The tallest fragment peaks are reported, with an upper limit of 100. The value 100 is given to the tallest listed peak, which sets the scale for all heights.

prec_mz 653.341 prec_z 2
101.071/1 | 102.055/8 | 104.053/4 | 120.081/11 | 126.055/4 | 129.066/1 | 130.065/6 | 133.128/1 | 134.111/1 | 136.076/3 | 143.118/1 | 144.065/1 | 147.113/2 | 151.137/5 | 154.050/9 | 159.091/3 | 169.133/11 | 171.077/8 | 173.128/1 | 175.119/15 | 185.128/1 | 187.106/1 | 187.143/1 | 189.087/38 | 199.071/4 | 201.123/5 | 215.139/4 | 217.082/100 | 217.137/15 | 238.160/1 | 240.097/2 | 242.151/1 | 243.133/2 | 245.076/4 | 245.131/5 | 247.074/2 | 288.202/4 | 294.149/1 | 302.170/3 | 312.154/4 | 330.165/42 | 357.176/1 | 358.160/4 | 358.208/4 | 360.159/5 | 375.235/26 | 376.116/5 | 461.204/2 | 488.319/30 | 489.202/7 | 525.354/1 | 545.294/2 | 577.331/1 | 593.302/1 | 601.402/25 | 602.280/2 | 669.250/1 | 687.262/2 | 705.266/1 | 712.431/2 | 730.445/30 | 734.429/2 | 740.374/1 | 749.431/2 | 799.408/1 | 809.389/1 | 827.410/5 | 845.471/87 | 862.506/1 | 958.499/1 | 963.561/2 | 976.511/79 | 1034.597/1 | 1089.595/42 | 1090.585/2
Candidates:
  SELMDEIISIR (confidence 0.99)
Modifications: none
Formula: C55H96N14O20S
Theoretical neutral mass: 1304.6646 Da
Cleavages seen: 9 of 10
Source protein: Myoferlin (MYOF, Q9NZM1)
Location: 254-264
Measured neutral mass: 1304.667 Da
Ion assignments: 175.119 (y1) | 288.202 (y2) | 375.235 (y3) | 488.319 (y4) | 601.402 (y5) | 730.445 (y6) | 845.471 (y7) | 976.511 (y8) | 1089.595 (y9) | 217.082 (b2) | 330.165 (b3) | 461.204 (b4) | 358.208 (y3-NH3) | 712.431 (y6-H2O) | 958.499 (y8-H2O) | 199.071 (b2-H2O) | 312.154 (b3-H2O) | 687.262 (b6-H2O) | 189.087 (a2) | 302.170 (a3) | 173.128 (internal IS-CO) | 201.123 (internal IS) | 215.139 (internal EL-CO) | 217.137 (internal LM-CO) | 243.133 (internal EL) | 245.076 (internal DE) | 245.131 (internal LM) | 247.074 (internal MD) | 358.160 (internal DEI) | 360.159 (internal LMD) | 376.116 (internal MDE) | 489.202 (internal ELMD) | 102.055 (Imm-E) | 104.053 (Imm-M)

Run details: Biological source: Homo sapiens. MS/MS fragmentation: HCD.